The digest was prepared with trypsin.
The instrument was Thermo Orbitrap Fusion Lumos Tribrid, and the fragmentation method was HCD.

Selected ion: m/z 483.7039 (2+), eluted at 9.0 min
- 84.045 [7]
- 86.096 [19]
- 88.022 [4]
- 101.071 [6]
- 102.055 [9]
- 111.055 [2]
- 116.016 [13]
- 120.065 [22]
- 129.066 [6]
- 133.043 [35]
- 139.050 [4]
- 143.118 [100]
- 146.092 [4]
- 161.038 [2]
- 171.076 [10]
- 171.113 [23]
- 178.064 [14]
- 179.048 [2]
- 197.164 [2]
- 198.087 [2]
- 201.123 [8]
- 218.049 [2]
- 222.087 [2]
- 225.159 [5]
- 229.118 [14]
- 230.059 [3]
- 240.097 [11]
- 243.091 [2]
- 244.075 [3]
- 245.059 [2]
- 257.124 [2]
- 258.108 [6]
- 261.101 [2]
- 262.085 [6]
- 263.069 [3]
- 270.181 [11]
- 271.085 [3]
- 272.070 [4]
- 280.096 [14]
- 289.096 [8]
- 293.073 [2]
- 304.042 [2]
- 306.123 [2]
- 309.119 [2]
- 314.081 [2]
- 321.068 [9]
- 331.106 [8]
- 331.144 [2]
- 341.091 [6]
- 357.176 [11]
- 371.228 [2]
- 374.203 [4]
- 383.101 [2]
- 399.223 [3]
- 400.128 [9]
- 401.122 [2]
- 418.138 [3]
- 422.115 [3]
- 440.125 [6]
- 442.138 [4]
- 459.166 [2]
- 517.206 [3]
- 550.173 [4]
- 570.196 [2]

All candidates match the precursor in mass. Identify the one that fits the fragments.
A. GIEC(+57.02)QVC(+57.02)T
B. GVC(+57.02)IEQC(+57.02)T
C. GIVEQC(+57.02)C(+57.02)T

The answer is C.

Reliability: confident
Annotated peaks:
- 84.045: E-18 immonium
- 86.096: L/I immonium
- 101.071: Q immonium
- 102.055: y1-18
- 120.065: y1
- 133.043: C(cam) immonium
- 143.118: a2
- 171.113: b2
- 201.123: int(VE-28)
- 229.118: int(VE)
- 240.097: int(EQ-18)
- 258.108: int(EQ)
- 261.101: int(QC(+57.02)-28)
- 262.085: y2-18
- 270.181: b3
- 280.096: y2
- 289.096: int(QC(+57.02))
- 293.073: int(C(+57.02)C(+57.02)-28)
- 321.068: int(C(+57.02)C(+57.02))
- 357.176: int(VEQ)
- 371.228: a4
- 399.223: b4
- 400.128: int(EQC(+57.02)-18)
- 418.138: int(EQC(+57.02))
- 422.115: y3-18
- 440.125: y3
- 517.206: int(VEQC(+57.02))
- 550.173: y4-18